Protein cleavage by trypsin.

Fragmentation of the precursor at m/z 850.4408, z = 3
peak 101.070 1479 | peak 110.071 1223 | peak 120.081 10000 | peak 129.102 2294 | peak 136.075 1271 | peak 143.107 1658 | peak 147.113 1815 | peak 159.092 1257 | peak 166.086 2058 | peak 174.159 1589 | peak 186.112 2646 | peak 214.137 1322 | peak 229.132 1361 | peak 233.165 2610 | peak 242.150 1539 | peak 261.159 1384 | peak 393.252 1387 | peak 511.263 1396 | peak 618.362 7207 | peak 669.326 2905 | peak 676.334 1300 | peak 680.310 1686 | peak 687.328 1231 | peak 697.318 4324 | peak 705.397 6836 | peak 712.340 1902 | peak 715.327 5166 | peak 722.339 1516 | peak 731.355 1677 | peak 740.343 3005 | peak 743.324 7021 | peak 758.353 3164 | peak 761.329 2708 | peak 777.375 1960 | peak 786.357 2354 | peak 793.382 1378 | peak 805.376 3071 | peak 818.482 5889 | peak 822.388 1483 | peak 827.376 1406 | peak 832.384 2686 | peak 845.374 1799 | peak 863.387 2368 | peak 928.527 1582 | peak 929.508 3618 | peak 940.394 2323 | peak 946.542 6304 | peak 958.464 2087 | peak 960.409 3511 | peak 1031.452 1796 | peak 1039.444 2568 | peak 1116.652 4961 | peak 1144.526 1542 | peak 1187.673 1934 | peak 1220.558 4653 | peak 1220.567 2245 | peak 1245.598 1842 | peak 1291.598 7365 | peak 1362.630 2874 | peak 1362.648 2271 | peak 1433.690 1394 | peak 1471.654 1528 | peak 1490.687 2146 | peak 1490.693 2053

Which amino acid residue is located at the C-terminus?
K, that is, lysine.

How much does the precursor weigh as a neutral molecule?
2548.301 Da, which is the difference m/z − 1.00728 multiplied by 3.

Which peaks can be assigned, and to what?
  147.113 y1
  393.252 y3
  618.362 y5
  705.397 y6
  818.482 y7
  946.542 y8
  1116.652 y10
  1187.673 y11
  261.159 b2
  758.353 b7
  845.374 b8
  958.464 b9
  1220.558 b11
  1291.598 b12
  1362.630 b13
  1433.690 b14
  1490.693 b15
  129.102 y1-H2O
  928.527 y8-H2O
  929.508 y8-NH3
  740.343 b7-H2O
  827.376 b8-H2O
  793.382 b16-H2O 2+
  233.165 a2
  242.150 IQ internal
  101.070 imm(Q)
  110.071 imm(H)
  120.081 imm(F)

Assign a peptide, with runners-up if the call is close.
1. FLGDTHSSIFDAAAGIQLSPQFVK	almost certain